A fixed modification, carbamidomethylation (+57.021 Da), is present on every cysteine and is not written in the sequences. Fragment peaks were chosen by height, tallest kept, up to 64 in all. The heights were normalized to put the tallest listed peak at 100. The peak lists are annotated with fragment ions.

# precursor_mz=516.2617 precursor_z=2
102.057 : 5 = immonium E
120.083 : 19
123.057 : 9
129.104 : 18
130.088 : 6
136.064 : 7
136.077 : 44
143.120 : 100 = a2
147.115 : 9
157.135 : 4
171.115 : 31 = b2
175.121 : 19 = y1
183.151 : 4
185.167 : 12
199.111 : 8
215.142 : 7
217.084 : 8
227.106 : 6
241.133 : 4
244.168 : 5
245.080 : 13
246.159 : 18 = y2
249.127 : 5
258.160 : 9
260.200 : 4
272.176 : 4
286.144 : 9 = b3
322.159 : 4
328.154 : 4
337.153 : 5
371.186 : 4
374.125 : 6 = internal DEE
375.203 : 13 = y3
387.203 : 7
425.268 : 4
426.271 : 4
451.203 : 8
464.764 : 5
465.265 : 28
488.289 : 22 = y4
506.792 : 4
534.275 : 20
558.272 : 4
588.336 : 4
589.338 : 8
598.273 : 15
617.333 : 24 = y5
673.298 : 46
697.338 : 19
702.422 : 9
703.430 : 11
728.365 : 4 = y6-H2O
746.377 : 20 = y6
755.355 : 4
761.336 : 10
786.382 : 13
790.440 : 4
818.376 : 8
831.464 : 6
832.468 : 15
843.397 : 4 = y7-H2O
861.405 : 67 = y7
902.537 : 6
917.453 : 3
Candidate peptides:
1. GIDEEIEAR, probability 99%
Matched intensity: 41%
Cleavages seen: 7 of 8
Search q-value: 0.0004
Protein match: Oleate hydratase (CKN69_12290, A0A7Z8G3I6)
Protein's organism: Carnobacterium divergens
Residues the ladder does not order: G1-I2

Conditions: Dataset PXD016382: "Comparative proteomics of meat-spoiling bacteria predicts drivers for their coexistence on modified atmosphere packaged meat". The protein sample was treated with trypsin for digestion. MS instrument: Q Exactive HF-X | fragmentation: HCD.